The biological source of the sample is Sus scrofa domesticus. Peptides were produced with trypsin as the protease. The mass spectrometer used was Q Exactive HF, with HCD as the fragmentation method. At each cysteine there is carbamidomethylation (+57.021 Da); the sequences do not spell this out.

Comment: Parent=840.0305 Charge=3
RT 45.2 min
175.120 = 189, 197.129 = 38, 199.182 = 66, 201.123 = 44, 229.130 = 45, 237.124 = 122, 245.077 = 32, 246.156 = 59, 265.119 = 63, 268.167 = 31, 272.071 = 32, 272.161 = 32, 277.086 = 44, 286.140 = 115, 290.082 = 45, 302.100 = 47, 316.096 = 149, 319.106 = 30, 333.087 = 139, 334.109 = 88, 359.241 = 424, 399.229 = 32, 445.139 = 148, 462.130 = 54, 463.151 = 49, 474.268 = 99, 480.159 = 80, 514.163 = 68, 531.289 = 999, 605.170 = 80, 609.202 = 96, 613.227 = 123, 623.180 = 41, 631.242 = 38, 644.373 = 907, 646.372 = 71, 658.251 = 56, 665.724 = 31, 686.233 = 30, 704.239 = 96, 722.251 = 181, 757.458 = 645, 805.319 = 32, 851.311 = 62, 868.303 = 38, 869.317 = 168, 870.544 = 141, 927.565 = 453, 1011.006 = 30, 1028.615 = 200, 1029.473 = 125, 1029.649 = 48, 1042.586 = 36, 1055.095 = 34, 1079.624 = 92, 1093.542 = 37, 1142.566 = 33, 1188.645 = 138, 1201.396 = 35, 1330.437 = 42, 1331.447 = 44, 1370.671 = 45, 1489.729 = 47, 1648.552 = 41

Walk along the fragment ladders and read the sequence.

Precursor neutral mass is 2517.070 Da (m/z 840.0305, charge state 3+).

Start at 19.018 (water plus a proton) and follow the y series from the C-terminus:
y1 175.120: +156.102 = R
y2 246.156: +71.036 = A
y3 359.241: +113.085 = L/I
y4 474.268: +115.027 = D
y5 531.289: +57.021 = G
y6 644.373: +113.084 = L/I
y7 757.458: +113.085 = L/I
y8 870.544: +113.086 = L/I
y9 927.565: +57.021 = G
y10 1028.615: +101.050 = T
y11 1188.645: +160.030 = C(+57.02)
y? 1489.729: +301.084 = a gap that this step does not resolve
Last y ion to whole peptide (MH+): 1028.35 = a gap that this step does not resolve

b ions read from the N-terminal end; the starting point is a proton (1.007):
b? 334.109: +333.102 = a gap that may be M(+15.99) + W (this step gives no order)
b? 463.151: +129.042 = E
b? 623.180: +160.029 = C(+57.02)
b? 722.251: +99.071 = V
b? 869.317: +147.066 = F
b? 1201.396: +332.079 = a gap that this step does not resolve
b? 1330.437: +129.041 = E
b? 1648.552: +318.115 = a gap that this step does not resolve

b 869.317 plus y 1489.729 differs from the neutral mass plus two protons by 160.04 = C(+57.02)
b 1201.396 plus y 1489.729 differs from the neutral mass plus two protons by 172.04 = a gap that may be D + G (this step gives no order)

Result: [gap 333.102]ECVFC[gap 172.04]ECTGLLLGDLAR, incomplete where a mass is shown. Mass does not tell L from I, so L stands for either.

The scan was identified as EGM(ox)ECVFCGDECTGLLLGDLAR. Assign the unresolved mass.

333.102 = EGM(ox) (calculated 333.099)
172.04 = GD (calculated 172.048)
Whole peptide: calculated 2517.064 Da, measured 2517.070.

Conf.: firm, 99%
Explained peaks: 531.289 y5 | 644.373 y6 | 757.458 y7 | 927.565 y9 | 359.241 y3 | 1028.615 y10 | 175.120 y1 | 722.251 b6 | 869.317 b7 | 316.096 b3-H2O | 445.139 b4-H2O | 870.544 y8 | 333.087 internal CGD | 1188.645 y11 | 286.140 internal LGD | 474.268 y4 | 704.239 b6-H2O | 334.109 b3 | 480.159 internal FCGD | 605.170 b5-H2O | 851.311 b7-H2O | 246.156 y2 | 658.251 b6-CH4SO | 462.130 internal CGDE | 463.151 b4 | 1489.729 y14 | 302.100 internal GDE | 229.130 y2-NH3 | 290.082 internal EC | 277.086 internal M(ox)E | 1331.447 b11+i | 1330.437 b11 | 623.180 b5 | 1648.552 b14 | 1201.396 b10 | 805.319 b7-CH4SO | 245.077 internal DE | 272.161 internal TGL | 272.071 internal EC-H2O | 319.106 internal CTG